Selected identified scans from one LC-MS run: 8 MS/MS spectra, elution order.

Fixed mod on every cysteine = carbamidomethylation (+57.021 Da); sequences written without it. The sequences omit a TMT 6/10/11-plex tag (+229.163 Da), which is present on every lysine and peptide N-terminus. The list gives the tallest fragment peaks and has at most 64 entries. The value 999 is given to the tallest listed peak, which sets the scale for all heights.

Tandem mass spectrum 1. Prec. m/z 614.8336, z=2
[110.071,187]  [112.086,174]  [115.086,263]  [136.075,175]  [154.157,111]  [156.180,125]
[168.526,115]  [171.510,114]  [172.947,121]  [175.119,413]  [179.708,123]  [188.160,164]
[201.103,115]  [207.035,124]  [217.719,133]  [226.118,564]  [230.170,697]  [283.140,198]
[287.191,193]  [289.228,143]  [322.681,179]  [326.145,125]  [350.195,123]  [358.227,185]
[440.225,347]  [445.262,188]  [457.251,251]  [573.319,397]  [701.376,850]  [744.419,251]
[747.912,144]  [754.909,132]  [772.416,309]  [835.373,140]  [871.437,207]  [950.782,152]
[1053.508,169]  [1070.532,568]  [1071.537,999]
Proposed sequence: GASQAGAPQGR
Certainty: 99%
Other candidates: none
Calculated monoisotopic mass: 1227.6523 Da
Error: +0.3 ppm
Cleavages seen: 7 of 10
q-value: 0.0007
Source protein: Gelsolin (GSN, P06396)
Protein's organism: Homo sapiens
Fragment ions:
ion	m/z
imm R-NH3	112.086
y1	175.119
GAP internal	226.118
intact tag	230.170
PQG internal	283.140
b1	287.191
b2	358.227
y4-NH3	440.225
b3	445.262
y4	457.251
b4	573.319
b6	701.376
a7	744.419
b7	772.416
y9	871.437

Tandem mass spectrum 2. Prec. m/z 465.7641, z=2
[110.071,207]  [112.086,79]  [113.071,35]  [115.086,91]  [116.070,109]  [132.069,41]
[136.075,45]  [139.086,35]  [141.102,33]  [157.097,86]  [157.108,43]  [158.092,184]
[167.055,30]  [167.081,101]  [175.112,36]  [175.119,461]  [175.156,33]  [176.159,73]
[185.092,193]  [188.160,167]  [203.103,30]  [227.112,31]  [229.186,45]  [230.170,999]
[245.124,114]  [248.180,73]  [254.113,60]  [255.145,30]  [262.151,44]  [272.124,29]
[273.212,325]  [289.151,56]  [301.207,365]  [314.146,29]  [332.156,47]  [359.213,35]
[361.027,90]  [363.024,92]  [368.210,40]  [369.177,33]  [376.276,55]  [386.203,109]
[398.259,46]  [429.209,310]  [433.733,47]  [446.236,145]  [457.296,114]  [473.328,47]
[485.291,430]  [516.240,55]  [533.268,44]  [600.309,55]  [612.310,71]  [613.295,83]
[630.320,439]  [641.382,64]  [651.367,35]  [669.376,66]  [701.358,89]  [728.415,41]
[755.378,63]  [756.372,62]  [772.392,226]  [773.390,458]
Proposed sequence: APSPSSR
Certainty: 99%
Other candidates: none
Calculated monoisotopic mass: 929.5133 Da
Error: +0.3 ppm
Cleavages seen: 5 of 6
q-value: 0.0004
Source protein: Serine/arginine repetitive matrix protein 2 (SRRM2, Q9UQ35)
Protein's organism: Homo sapiens
Fragment ions:
ion	m/z
imm R-NH3	112.086
PS-CO internal	157.097
y1-H2O	157.108
y1-NH3	158.092
PS-H2O internal	167.081
y1	175.119
PS internal	185.092
intact tag	230.170
y2-NH3	245.124
SPS-H2O internal	254.113
y2	262.151
SPS internal	272.124
a1	273.212
b1	301.207
y3-NH3	332.156
PSPS internal	369.177
b2	398.259
y4-NH3	429.209
y4	446.236
a3	457.296
b3	485.291
y5-NH3	516.240
y5	533.268
y6-H2O	612.310
y6-NH3	613.295
y6	630.320
a5	641.382
b5-H2O	651.367
b5	669.376

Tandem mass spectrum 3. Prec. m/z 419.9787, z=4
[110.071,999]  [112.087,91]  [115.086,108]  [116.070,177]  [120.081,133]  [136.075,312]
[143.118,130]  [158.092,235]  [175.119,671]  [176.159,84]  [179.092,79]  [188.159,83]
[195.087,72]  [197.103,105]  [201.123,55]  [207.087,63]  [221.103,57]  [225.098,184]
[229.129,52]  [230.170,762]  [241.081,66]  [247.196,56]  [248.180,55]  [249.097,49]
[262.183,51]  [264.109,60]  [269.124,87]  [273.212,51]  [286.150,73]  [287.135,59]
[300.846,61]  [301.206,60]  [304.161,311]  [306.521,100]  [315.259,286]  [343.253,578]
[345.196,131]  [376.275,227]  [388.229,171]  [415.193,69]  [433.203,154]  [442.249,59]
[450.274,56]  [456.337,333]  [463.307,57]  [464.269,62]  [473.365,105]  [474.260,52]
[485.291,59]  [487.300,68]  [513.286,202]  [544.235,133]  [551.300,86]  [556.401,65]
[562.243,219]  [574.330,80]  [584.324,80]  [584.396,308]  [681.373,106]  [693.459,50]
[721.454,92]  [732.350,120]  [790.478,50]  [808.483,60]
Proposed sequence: ILQHSHGIEEER
Certainty: 99%
Other candidates: none
Calculated monoisotopic mass: 1675.8845 Da
Error: +0.7 ppm
Cleavages seen: 10 of 11
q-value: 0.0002
Source protein: Rho guanine nucleotide exchange factor 2 (ARHGEF2, Q92974)
Protein's organism: Homo sapiens
Fragment ions:
ion	m/z
imm H	110.071
imm R-NH3	112.087
y1-NH3	158.092
y1	175.119
HG internal	195.087
HS-CO internal	197.103
HS-H2O internal	207.087
HS internal	225.098
intact tag	230.170
y2-H2O	286.150
y2-NH3	287.135
y2	304.161
a1	315.259
b1	343.253
y3-H2O	415.193
y3	433.203
b2	456.337
b6-H2O++	464.269
y4-H2O	544.235
a3	556.401
y4	562.243
b3	584.396
a4	693.459
b4	721.454
y6	732.350
b5-H2O	790.478
b5	808.483

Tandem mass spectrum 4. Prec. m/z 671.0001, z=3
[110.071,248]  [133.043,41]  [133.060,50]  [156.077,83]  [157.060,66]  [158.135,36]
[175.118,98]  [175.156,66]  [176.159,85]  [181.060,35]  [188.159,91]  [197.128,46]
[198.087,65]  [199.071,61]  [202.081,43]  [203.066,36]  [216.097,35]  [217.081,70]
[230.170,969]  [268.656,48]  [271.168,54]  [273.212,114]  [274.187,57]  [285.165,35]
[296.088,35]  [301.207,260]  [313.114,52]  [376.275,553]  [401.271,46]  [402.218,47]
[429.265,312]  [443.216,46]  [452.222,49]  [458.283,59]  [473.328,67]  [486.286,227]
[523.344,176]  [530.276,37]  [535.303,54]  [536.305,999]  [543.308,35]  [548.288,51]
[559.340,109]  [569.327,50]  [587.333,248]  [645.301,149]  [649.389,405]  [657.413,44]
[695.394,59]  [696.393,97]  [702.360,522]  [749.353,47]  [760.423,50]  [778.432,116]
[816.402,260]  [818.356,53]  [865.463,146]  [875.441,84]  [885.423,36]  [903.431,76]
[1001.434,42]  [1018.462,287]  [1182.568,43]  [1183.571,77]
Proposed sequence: AQGTDNSDQSEICK
Certainty: 99%
Other candidates: none
Calculated monoisotopic mass: 2009.9730 Da
Error: +2.7 ppm
Cleavages seen: 13 of 13
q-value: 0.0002
Source protein: Thyroid receptor-interacting protein 11 (TRIP11, Q15643)
Protein's organism: Homo sapiens
Fragment ions:
ion	m/z
imm C(cam)	133.043
QS-H2O internal	198.087
TD-H2O internal	199.071
NS internal	202.081
SD internal	203.066
QS internal	216.097
TD internal	217.081
intact tag	230.170
y2++	268.656
a1	273.212
b1	301.207
y1	376.275
a2	401.271
b2	429.265
b3	486.286
y2	536.305
a4	559.340
b4-H2O	569.327
b4	587.333
y3	649.389
b5	702.360
y4-H2O	760.423
y4	778.432
b6	816.402
y5	865.463
a7	875.441
b7-H2O	885.423
b7	903.431
b8-NH3	1001.434
b8	1018.462

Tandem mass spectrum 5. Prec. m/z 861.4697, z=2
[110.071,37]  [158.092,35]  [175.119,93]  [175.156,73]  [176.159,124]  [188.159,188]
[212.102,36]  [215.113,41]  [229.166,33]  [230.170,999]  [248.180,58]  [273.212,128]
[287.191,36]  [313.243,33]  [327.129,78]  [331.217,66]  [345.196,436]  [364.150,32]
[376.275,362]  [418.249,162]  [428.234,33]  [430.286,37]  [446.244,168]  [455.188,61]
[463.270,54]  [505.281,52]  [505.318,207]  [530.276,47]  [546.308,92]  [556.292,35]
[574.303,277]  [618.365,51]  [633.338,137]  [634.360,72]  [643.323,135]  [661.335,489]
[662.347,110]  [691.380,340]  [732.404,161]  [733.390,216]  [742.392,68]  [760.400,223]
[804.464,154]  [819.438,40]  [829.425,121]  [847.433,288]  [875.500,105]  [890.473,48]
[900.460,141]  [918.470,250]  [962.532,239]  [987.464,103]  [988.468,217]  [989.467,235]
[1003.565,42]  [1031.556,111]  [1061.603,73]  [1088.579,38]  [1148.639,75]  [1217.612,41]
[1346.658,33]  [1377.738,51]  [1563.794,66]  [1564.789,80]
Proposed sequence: DTQSVSAIGEEK
Certainty: 99%
Other candidates: none
Calculated monoisotopic mass: 1720.9249 Da
Error: -0.0 ppm
Cleavages seen: 11 of 11
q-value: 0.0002
Source protein: RNA-binding protein 28 (RBM28, Q9NW13)
Protein's organism: Homo sapiens
Fragment ions:
ion	m/z
intact tag	230.170
b1	345.196
y1	376.275
a2	418.249
b2-H2O	428.234
b2	446.244
y2	505.318
a3	546.308
b3-H2O	556.292
b3	574.303
a4	633.338
y3	634.360
b4-H2O	643.323
b4	661.335
y4	691.380
a5	732.404
b5-H2O	742.392
b5	760.400
y5	804.464
a6	819.438
b6-H2O	829.425
b6	847.433
y6	875.500
a7	890.473
b7-H2O	900.460
b7	918.470
y7	962.532
a8	1003.565
b8	1031.556
y8	1061.603
b9	1088.579
y9	1148.639
b10	1217.612
b11	1346.658
y11	1377.738
Apparently also in the isolation window: TSSLDPNDQVAMGR/2 at m/z 860.43, with y1 175.119, b3 505.281, b4 618.365, b5 733.390, y9 987.464

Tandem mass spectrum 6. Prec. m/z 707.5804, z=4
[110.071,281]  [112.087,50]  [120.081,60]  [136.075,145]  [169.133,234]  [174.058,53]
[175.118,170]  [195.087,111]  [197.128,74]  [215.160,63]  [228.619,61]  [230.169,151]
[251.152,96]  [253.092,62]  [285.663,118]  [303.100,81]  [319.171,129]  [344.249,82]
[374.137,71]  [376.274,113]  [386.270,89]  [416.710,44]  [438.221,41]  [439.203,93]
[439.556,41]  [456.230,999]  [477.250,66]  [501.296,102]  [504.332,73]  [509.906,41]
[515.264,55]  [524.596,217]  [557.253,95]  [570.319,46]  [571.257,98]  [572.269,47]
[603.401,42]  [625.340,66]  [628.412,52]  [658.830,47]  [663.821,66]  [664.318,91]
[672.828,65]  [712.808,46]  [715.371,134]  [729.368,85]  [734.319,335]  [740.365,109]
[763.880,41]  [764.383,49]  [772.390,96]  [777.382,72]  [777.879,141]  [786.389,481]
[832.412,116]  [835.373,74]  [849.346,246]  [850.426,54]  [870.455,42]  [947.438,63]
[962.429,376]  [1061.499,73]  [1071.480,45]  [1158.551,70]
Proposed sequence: RDS(ph)FDDRGPSLNPVLDYDHGSR
Certainty: 99%
Other candidates: none
Calculated monoisotopic mass: 2826.2925 Da
Error: -0.0 ppm
Cleavages seen: 11 of 21
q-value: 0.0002
Source protein: Matrin-3 (MATR3, P43243)
Protein's organism: Homo sapiens
Fragment ions:
ion	m/z
imm H	110.071
imm R-NH3	112.087
imm F	120.081
imm Y	136.075
PV-CO internal	169.133
y1	175.118
HG internal	195.087
PV internal	197.128
y4++	228.619
intact tag	230.169
b2++	251.152
DH internal	253.092
b3-H3PO4++	285.663
y3	319.171
b1	386.270
b5-H3PO4++	416.710
y4-H2O	438.221
y4-NH3	439.203
y4	456.230
b2	501.296
b12+++	557.253
b3-H3PO4	570.319
y5	571.257
b10-H3PO4++	672.828
b10-H2O++	712.808
b11-H3PO4++	729.368
y6	734.319
b12-H3PO4++	786.389
b5-H3PO4	832.412
b12++	835.373
y7	849.346
b6-H3PO4	947.438
y8	962.429
y9	1061.499
y10	1158.551

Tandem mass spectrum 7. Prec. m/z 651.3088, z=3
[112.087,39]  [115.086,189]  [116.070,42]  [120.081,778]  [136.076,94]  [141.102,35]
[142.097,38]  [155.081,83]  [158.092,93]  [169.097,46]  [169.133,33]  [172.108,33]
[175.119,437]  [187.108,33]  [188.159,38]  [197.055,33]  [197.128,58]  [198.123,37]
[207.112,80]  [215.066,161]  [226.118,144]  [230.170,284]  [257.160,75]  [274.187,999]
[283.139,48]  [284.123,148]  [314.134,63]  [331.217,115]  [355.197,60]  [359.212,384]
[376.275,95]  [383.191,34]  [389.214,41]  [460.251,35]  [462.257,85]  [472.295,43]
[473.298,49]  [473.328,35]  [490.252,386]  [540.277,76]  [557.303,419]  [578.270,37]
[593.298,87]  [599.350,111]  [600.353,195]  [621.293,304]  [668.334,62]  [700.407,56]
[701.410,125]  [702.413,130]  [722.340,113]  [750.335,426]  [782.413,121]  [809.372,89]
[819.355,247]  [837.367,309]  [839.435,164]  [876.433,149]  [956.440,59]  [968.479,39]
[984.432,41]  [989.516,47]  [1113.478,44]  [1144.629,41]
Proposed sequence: EMMESFEGPQPADVR
Certainty: 99%
Other candidates: none
Calculated monoisotopic mass: 1950.9018 Da
Error: +1.4 ppm
Cleavages seen: 13 of 14
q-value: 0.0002
Source protein: RNA-binding protein 5 (RBM5, P52756)
Protein's organism: Homo sapiens
Fragment ions:
ion	m/z
imm R-NH3	112.087
imm F	120.081
PA-CO internal	141.102
GP internal	155.081
y1-NH3	158.092
PA internal	169.097
y1	175.119
PQ-CO internal	198.123
PQ internal	226.118
intact tag	230.170
y2-NH3	257.160
y2	274.187
GPQ internal	283.139
EGP internal	284.123
a1	331.217
b1	359.212
PADV internal	383.191
y3	389.214
y4	460.251
a2	462.257
b2	490.252
y5-NH3	540.277
y5	557.303
a3	593.298
b3	621.293
y6-NH3	668.334
a4	722.340
b4	750.335
y7	782.413
a5	809.372
b5-H2O	819.355
b5	837.367
y8	839.435
a6	956.440
y9	968.479
b6	984.432
b7	1113.478

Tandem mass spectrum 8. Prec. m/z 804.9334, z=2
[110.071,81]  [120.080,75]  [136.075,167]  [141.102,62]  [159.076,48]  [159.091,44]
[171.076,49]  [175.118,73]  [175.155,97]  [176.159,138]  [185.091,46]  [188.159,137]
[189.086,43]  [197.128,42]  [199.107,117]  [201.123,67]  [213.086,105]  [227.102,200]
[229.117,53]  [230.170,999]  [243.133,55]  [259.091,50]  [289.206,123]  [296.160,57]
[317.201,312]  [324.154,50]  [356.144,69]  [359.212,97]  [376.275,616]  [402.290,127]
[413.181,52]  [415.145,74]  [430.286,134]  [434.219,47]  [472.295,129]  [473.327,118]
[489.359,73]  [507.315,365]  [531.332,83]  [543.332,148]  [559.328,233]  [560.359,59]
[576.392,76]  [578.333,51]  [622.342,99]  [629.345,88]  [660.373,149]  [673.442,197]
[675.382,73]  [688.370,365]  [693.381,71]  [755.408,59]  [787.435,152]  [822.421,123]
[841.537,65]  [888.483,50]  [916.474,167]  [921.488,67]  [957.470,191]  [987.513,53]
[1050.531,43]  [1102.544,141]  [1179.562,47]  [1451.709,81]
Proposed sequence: SIEEVEADMK
Certainty: 99%
Other candidates: none
Calculated monoisotopic mass: 1607.8482 Da
Error: +2.5 ppm
Cleavages seen: 9 of 9
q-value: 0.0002
Source protein: Coiled-coil domain-containing protein 22 (CCDC22, O60826)
Protein's organism: Homo sapiens
Fragment ions:
ion	m/z
EV-CO internal	201.123
EV internal	229.117
intact tag	230.170
IE internal	243.133
EE internal	259.091
a1	289.206
b1	317.201
y1	376.275
a2	402.290
b2	430.286
y2	507.315
a3	531.332
b3	559.328
y3	622.342
a4	660.373
b4	688.370
y4	693.381
b5	787.435
y5	822.421
a6	888.483
b6	916.474
y6	921.488
b7	987.513
y7	1050.531
b8	1102.544

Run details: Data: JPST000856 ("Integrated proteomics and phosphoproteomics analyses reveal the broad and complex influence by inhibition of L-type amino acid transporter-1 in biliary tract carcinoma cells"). The biological source of the sample is Homo sapiens. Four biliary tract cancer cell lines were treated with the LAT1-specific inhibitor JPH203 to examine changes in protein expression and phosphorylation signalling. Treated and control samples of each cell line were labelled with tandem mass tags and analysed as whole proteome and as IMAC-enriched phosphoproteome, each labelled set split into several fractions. Sample details: strain: KKU-213; material: biliary tract cancer cells; extract: whole proteome. Proteins were subjected to digestion with trypsin. Acquisition instrument: Q Exactive.